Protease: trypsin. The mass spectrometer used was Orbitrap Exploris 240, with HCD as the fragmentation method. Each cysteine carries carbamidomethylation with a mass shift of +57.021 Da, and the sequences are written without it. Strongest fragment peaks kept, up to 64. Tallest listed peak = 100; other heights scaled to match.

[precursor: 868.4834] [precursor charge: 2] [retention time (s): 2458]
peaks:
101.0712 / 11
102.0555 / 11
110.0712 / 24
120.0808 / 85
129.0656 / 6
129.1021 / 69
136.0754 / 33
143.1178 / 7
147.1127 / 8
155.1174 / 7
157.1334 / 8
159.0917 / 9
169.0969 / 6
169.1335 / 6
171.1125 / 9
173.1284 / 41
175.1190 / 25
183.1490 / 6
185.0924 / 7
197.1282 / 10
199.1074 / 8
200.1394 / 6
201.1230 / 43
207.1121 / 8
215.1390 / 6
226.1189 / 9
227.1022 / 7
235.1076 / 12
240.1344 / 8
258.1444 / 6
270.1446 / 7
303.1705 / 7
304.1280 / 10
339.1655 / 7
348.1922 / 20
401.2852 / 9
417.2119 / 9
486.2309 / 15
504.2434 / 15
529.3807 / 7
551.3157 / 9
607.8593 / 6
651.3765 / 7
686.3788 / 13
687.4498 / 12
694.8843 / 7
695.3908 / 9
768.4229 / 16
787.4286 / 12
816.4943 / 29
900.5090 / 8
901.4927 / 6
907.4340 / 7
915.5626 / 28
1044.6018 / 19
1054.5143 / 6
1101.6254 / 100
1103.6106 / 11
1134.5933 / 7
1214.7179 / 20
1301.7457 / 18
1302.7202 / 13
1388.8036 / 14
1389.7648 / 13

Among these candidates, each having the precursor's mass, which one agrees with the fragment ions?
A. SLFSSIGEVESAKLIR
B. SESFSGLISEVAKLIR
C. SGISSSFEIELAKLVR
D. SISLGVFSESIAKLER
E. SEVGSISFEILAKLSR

A; SLFSSIGEVESAKLIR.

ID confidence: 0.99
What each peak is: 1101.6254 y10, 120.0808 Imm-F, 201.1230 b2, 173.1284 a2, 816.4943 y7, 915.5626 y8, 175.1190 y1, 348.1922 b3, 1214.7179 y11, 1044.6018 y9, 1301.7457 y12, 768.4229 y14^2, 504.2434 b5-H2O, 686.3788 y13-NH3^2, 687.4498 y6, 235.1076 int(FS), 102.0555 Imm-E, 171.1125 int(IG), 695.3908 y13^2+i, 401.2852 y3, 551.3157 y10^2, 417.2119 b4-H2O, 207.1121 int(FS-CO), 240.1344 int(SIG-H2O), 529.3807 y4, 651.3765 y12^2, 694.8843 y13^2, 143.1178 int(IG-CO), 200.1394 int(AK), 607.8593 y11^2, 258.1444 int(SIG)